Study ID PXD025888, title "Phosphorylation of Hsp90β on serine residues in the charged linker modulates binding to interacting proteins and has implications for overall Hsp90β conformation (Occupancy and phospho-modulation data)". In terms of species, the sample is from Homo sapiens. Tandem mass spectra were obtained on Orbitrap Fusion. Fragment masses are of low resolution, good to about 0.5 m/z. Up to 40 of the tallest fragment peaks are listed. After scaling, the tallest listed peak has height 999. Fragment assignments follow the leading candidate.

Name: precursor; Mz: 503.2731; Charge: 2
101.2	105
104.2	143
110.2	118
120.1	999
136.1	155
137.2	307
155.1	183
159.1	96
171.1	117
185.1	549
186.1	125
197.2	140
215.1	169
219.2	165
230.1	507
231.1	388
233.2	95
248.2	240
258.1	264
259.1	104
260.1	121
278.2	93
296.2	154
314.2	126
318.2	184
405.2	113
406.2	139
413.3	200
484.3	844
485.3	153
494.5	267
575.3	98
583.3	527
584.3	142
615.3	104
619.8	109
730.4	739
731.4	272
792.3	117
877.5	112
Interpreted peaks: 185.1 = y1 +R[Label:13C(6)15N(4)], 314.2 = y2 +E, 413.3 = y3 +V, 484.3 = y4 +A, 583.3 = y5 +V, 730.4 = y6 +F, 877.5 = y7 +F, 296.2 = y2-18, 258.1 = b2-18, 405.2 = b3-18, 406.2 = b3-17, 575.3 = b5-18, 101.2 = a1, 248.2 = a2, 494.5 = p-18(2+), 120.1 = imm(F), 485.3 = y4 isotope, 584.3 = y5 isotope, 731.4 = y6 isotope
Assignment: QFFVAVER[Label:13C(6)15N(4)]
P(correct): 99%
Mods: a heavy SILAC label on R8 | Molecular formula: C41[13C]6H70N8[15N]4O12 | Protein match: Eukaryotic initiation factor 4A-III (EIF4A3, P38919) | Position in protein: 253-260 | Order not fixed by the main ion series: none